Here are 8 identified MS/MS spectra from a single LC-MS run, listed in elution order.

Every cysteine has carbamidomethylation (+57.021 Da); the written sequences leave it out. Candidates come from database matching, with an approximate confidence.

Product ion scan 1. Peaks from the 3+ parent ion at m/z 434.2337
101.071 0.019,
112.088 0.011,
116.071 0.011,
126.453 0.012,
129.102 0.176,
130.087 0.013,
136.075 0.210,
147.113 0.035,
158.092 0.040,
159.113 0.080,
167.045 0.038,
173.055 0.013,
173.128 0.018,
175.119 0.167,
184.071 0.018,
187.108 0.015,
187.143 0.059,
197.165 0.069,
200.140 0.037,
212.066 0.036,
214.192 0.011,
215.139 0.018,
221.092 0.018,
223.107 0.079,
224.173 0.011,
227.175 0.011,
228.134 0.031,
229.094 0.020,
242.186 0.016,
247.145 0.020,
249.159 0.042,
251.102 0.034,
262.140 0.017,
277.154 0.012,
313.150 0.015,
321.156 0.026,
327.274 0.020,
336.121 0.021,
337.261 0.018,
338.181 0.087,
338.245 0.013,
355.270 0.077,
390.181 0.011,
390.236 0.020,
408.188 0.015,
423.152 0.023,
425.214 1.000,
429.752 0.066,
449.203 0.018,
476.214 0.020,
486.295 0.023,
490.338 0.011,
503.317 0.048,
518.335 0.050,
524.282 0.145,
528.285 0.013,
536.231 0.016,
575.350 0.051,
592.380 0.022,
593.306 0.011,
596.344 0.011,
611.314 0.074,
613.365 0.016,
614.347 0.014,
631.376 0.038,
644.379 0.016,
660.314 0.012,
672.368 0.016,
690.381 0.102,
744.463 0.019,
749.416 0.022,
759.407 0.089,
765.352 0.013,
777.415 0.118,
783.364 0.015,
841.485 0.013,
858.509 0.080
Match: KIIYGDSVSYR
Reliability: firm, 99%
Explained intensity: 71%; Cleavages seen: 9 of 10
Fragment annotation:
mz,ion
112.088,imm R-NH3
136.075,imm Y
158.092,y1-NH3
159.113,int(SV-CO)
173.055,int(GD)
175.119,y1
187.108,int(SV)
214.192,a2
221.092,int(YG)
223.107,int(SY-CO)
224.173,b2-H2O
227.175,int(II)
242.186,b2
249.159,int(IY-CO)
251.102,int(SY)
277.154,int(IY)
321.156,y2-NH3
327.274,a3
336.121,int(YGD)
337.261,b3-H2O
338.181,y2
338.245,b3-NH3
355.270,b3
408.188,y3-NH3
423.152,int(YGDS)
425.214,y3
449.203,int(IYGD)
490.338,a4
518.335,b4
524.282,y4
575.350,b5
593.306,y5-H2O
611.314,y5
672.368,b6-H2O
690.381,b6
749.416,a7
759.407,b7-H2O
765.352,y7-H2O
777.415,b7
783.364,y7
Likely co-fragmented peptide: NNTINLQLKDK (3+), giving y1 147.113, b2 229.094, y2 262.140, y3 390.236, y4 503.317, y5 631.376, y6 744.463, y7 858.509

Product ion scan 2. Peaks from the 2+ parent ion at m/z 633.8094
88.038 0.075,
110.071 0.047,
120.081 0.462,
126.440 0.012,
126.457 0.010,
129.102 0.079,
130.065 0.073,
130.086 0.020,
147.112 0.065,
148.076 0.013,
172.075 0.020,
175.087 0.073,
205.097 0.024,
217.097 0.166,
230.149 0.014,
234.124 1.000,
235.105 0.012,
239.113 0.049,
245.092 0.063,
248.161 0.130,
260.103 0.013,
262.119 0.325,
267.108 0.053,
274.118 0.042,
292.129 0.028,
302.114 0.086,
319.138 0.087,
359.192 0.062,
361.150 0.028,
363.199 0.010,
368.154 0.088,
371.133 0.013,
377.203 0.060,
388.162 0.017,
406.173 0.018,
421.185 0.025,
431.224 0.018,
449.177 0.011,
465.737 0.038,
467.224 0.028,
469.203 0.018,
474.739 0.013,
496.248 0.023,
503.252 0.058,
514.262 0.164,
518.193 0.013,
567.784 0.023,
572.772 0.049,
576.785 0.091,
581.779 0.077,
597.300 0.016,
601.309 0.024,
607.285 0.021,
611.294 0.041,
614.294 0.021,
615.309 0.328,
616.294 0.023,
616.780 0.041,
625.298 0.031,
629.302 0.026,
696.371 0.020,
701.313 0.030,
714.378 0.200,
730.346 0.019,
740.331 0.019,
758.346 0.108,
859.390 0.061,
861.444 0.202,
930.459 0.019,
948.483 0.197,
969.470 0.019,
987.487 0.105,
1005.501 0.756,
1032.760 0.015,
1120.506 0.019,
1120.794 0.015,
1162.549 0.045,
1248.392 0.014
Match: NFGSFVTHETK
Reliability: firm, 99%
Explained intensity: 84%; Cleavages seen: 10 of 10
Fragment annotation:
mz,ion
110.071,imm H
120.081,imm F
129.102,y1-H2O
130.086,y1-NH3
147.112,y1
205.097,int(FG)
217.097,int(SF-H2O)
230.149,y2-H2O
234.124,a2
235.105,int(SF)
239.113,int(TH)
245.092,b2-NH3
248.161,y2
262.119,b2
267.108,int(HE)
274.118,int(FGS-H2O)
292.129,int(FGS)
302.114,b3-NH3
319.138,b3
359.192,y3-H2O
368.154,int(THE)
377.203,y3
388.162,b4-H2O
406.173,b4
431.224,y7++
465.737,y8-H2O++
467.224,int(VTHE)
469.203,int(THET)
474.739,y8++
496.248,y4-H2O
503.252,y9++
514.262,y4
567.784,y10-H2O++
576.785,y10++
597.300,y5-H2O
615.309,y5
625.298,precursor-NH3++
696.371,y6-H2O
714.378,y6
861.444,y7
930.459,y8-H2O
948.483,y8
987.487,y9-H2O
1005.501,y9
1120.506,b10

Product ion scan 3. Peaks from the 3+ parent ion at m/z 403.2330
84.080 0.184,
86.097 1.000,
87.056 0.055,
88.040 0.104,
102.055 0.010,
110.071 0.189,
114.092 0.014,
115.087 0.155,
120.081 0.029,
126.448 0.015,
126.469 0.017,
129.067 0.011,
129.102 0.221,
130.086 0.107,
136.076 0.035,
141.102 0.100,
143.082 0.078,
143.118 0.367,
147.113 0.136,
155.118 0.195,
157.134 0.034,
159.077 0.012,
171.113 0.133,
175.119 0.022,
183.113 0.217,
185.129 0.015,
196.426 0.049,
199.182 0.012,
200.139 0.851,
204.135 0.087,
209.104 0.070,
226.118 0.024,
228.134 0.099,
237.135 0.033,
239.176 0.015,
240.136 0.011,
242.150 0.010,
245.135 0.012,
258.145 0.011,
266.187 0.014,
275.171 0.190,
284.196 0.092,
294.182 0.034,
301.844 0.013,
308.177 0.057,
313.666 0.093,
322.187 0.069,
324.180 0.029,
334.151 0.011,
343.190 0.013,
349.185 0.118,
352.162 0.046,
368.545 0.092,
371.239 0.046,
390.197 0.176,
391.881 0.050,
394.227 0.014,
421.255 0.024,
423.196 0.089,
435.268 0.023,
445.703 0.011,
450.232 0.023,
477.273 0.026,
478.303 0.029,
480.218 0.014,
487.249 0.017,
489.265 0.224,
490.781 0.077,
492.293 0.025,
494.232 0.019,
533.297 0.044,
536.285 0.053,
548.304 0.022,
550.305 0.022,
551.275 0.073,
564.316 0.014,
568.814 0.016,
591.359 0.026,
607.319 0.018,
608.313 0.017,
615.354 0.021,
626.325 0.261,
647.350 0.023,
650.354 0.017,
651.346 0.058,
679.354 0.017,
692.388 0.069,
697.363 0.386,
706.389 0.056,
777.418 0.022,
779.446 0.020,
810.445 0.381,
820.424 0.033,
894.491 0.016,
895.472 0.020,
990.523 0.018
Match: NIGIIAHVDAGK
Reliability: firm, 99%
Explained intensity: 73%; Cleavages seen: 9 of 11
Fragment annotation:
mz,ion
84.080,imm K-NH3
86.097,imm L/I
87.056,a1
88.040,imm D
110.071,imm H
129.067,int(AG)
129.102,y1-H2O
130.086,y1-NH3
143.118,int(IG-CO)
147.113,y1
157.134,int(IA-CO)
171.113,int(IG)
185.129,int(IA)
200.139,a2
204.135,y2
209.104,int(AH)
228.134,b2
237.135,int(HV)
245.135,y5++
258.145,y3-NH3
275.171,y3
284.196,int(IGI)
313.666,y6++
322.187,int(IAH)
349.185,y7++
352.162,int(HVD)
390.197,y4
421.255,int(IAHV)
423.196,int(AHVD)
435.268,int(IIAH)
489.265,y5
490.781,y10++
608.313,y6-H2O
626.325,y6
679.354,y7-H2O
697.363,y7
810.445,y8

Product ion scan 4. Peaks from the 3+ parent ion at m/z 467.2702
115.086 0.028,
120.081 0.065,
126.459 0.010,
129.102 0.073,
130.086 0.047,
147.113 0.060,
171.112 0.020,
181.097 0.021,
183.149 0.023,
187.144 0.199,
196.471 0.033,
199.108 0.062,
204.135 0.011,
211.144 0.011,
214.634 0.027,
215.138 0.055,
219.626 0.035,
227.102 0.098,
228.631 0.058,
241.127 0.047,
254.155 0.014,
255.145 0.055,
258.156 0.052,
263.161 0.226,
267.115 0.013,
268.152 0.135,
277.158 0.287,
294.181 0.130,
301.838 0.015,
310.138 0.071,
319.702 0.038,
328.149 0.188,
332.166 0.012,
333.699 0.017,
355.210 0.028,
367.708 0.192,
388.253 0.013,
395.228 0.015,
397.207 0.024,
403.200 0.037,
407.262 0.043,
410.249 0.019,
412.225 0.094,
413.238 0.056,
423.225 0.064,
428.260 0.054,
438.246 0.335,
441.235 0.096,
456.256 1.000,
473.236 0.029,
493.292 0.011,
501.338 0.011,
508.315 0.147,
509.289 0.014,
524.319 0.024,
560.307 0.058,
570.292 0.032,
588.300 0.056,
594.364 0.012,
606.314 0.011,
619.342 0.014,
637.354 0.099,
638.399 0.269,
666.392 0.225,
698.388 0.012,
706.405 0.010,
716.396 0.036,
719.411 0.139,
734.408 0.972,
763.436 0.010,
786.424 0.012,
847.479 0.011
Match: TRPTPLPETLFK
Reliability: firm, 99%
Explained intensity: 82%; Cleavages seen: 10 of 11
Fragment annotation:
mz,ion
120.081,imm F
129.102,y1-H2O
130.086,y1-NH3
147.113,y1
171.112,int(PT-CO)
181.097,int(PT-H2O)
183.149,int(PL-CO)
187.144,int(TL-CO)
199.108,int(PT)
204.135,y3++
211.144,int(PL)
215.138,int(TL)
219.626,b4-H2O++
227.102,int(PE)
228.631,b4++
241.127,b2-NH3
258.156,b2
268.152,b5-H2O++
277.158,b5++
294.181,y2
310.138,int(PET-H2O)
328.149,int(PET)
333.699,b6++
355.210,b3
367.708,y6++
407.262,y3
428.260,a4
438.246,b4-H2O
441.235,int(LPET)
456.256,b4
508.315,y4
588.300,int(PETLF)
619.342,y5-H2O
637.354,y5
638.399,a6
666.392,b6
716.396,y6-H2O
734.408,y6
763.436,b7

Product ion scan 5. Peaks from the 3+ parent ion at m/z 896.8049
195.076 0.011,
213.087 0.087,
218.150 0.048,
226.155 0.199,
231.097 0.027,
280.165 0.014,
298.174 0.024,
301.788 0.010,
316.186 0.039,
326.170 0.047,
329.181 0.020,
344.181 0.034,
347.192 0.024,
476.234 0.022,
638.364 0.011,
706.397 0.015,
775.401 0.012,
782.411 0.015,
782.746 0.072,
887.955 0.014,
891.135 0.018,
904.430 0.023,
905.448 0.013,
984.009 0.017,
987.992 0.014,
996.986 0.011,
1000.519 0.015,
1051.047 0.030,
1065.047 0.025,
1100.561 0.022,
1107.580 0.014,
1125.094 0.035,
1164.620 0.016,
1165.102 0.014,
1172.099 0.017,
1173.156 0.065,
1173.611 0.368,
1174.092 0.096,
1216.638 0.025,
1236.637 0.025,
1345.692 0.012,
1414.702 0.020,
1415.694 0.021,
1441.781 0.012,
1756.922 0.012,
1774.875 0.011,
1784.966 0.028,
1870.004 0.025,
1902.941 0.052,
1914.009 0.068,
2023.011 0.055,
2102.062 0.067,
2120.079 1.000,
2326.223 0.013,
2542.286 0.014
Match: [Acetyl]-STIPKPGPANLRPGAGLDEWLEEAK
Reliability: good, 90%
Explained intensity: 61%; Cleavages seen: 10 of 24
Fragment annotation:
mz,ion
213.087,b2-H2O
218.150,y2
226.155,int(PK)
231.097,b2
316.186,a3
326.170,b3-H2O
329.181,y3-H2O
344.181,b3
347.192,y3
476.234,y4
775.401,y6
782.411,y22+++
891.135,precursor-NH3+++
904.430,y7
1784.966,b18
1914.009,b19
2023.011,y19
2102.062,y20-H2O
2120.079,y20
2542.286,b24

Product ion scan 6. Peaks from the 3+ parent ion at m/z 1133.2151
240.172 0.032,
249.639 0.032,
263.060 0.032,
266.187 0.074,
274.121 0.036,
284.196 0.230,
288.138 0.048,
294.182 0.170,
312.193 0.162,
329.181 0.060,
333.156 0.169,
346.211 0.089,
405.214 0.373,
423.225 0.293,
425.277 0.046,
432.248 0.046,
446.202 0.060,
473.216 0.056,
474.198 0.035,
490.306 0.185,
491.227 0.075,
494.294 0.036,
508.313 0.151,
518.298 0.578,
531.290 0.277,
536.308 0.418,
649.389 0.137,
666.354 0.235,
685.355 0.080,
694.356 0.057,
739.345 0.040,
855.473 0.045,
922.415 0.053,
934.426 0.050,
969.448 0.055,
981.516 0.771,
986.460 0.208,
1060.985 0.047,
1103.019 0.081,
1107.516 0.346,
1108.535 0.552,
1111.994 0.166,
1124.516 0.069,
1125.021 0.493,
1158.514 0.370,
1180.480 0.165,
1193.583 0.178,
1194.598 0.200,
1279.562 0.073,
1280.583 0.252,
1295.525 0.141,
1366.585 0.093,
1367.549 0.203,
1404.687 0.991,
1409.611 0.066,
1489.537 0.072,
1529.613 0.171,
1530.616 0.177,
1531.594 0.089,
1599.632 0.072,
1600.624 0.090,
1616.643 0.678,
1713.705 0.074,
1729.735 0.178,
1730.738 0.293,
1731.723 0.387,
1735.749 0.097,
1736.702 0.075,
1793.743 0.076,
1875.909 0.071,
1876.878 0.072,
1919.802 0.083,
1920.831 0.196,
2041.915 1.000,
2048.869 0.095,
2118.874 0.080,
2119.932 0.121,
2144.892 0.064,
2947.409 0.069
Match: NAFGTPITWLFCNPSSTVPNPDPFAPHSPTK
Reliability: good, 90%
Explained intensity: 19%; Cleavages seen: 8 of 30
Fragment annotation:
mz,ion
333.156,b3
432.248,y4
473.216,b5-H2O
474.198,b5-NH3
491.227,b5
666.354,y6
981.516,y9
1193.583,y11
1404.687,y13
1875.909,y18
1876.878,b17-H2O

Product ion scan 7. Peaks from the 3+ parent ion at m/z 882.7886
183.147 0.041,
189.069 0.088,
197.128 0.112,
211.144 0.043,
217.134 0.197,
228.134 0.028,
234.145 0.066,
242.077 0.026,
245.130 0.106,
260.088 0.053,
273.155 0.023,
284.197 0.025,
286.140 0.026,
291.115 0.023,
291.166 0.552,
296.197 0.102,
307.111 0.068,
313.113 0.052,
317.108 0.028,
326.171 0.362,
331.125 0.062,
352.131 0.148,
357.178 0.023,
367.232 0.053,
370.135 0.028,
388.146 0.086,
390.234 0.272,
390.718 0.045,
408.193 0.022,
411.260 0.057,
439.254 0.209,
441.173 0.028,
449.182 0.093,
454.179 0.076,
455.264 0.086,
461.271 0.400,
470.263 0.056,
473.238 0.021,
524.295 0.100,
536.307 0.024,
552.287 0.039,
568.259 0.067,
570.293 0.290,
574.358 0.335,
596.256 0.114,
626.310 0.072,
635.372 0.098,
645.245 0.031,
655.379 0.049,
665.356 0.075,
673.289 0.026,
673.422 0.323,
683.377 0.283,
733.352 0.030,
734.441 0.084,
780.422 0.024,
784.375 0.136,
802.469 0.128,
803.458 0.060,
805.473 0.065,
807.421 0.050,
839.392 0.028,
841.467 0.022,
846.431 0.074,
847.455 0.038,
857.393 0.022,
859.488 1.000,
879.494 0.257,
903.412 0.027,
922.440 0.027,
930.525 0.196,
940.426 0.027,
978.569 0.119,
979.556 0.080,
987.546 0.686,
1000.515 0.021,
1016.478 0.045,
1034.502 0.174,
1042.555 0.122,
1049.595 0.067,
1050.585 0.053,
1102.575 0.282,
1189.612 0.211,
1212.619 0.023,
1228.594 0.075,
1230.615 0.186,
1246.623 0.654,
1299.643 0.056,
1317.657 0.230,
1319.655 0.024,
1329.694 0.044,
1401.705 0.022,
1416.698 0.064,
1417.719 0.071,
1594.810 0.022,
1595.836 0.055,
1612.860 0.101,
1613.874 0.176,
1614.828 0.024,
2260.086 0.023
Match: GMYPFPLDLPVVAGSDGAGEVLAVGSK
Reliability: firm, 99%
Explained intensity: 77%; Cleavages seen: 20 of 26
Fragment annotation:
mz,ion
189.069,b2
197.128,int(PV)
211.144,int(PL)
217.134,int(PF-CO)
228.134,int(VAG)
234.145,y2
242.077,int(GSD-H2O)
245.130,int(PF)
260.088,int(GSD)
273.155,y3-H2O
284.197,int(VLA)
286.140,int(GEV)
291.166,y3
296.197,int(PVV)
317.108,int(GSDG)
326.171,int(PLD)
331.125,int(AGSD)
352.131,b3
357.178,int(AGEV)
367.232,int(PVVA)
390.234,y4
408.193,int(YPF)
439.254,int(PLDL)
449.182,b4
455.264,int(PFPL)
461.271,y5
473.238,int(FPLD)
536.307,int(PLDLP)
568.259,a5
570.293,int(PFPLD)
574.358,y6
596.256,b5
635.372,int(PLDLPV)
673.422,y7
683.377,int(PFPLDL)
802.469,y8
841.467,y9-H2O
859.488,y9
903.412,b8-H2O
930.525,y10
987.546,y11
1016.478,b9-H2O
1034.502,b9
1102.575,y12
1189.612,y13
1212.619,b11-H2O
1230.615,b11
1246.623,y14
1299.643,y15-H2O
1317.657,y15
1329.694,b12
1595.836,y18-NH3
1612.860,y18
1613.874,y18 iso1

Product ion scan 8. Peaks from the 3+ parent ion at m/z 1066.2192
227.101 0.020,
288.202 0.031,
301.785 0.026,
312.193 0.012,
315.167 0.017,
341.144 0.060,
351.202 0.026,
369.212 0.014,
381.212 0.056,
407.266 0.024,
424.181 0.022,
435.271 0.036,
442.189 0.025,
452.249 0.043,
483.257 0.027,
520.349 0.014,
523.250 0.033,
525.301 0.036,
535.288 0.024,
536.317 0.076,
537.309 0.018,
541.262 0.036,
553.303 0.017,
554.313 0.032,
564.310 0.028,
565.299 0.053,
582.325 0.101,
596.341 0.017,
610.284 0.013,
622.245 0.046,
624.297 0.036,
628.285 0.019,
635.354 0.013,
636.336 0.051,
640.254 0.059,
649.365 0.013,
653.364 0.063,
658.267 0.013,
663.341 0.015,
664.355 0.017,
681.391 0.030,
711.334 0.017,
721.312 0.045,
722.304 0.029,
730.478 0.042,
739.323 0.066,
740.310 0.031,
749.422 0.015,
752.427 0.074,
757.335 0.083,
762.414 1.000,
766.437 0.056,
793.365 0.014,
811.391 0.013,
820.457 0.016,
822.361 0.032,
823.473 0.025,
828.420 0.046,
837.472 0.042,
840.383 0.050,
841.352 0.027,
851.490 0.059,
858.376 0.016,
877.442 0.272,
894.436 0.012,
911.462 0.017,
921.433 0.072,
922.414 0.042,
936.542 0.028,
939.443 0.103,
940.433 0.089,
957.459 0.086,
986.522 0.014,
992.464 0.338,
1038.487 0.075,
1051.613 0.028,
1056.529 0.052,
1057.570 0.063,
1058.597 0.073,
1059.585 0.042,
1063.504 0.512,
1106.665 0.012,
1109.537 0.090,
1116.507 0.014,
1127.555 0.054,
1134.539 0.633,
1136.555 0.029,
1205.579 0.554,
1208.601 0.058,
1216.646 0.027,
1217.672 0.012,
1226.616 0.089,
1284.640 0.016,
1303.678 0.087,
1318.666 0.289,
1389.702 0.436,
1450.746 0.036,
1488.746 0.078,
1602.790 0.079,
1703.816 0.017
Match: ESPENTVTVVAVGPLTNVALAAADDPETFLR
Reliability: firm, 99%
Explained intensity: 72%; Cleavages seen: 19 of 30
Fragment annotation:
mz,ion
227.101,int(PE)
288.202,y2
312.193,int(PLT)
315.167,int(NTV)
341.144,int(PEN)
369.212,int(GPLT)
435.271,y3
442.189,int(PENT)
523.250,y9-H2O++
525.301,int(PLTNV)
536.317,y4
541.262,int(PENTV)
596.341,int(PLTNVA)
640.254,b6-H2O
658.267,b6
739.323,b7-H2O
740.310,b7-NH3
757.335,b7
762.414,y6
840.383,b8-H2O
841.352,b8-NH3
858.376,b8
877.442,y7
939.443,b9-H2O
940.433,b9-NH3
957.459,b9
992.464,y8
1056.529,b10
1063.504,y9
1109.537,b11-H2O
1127.555,b11
1134.539,y10
1205.579,y11
1208.601,b12-H2O
1226.616,b12
1318.666,y12
1389.702,y13
1602.790,y15

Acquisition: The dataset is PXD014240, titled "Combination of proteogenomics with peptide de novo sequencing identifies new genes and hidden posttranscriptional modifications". Taxon: Sordaria macrospora. The digest was prepared with trypsin.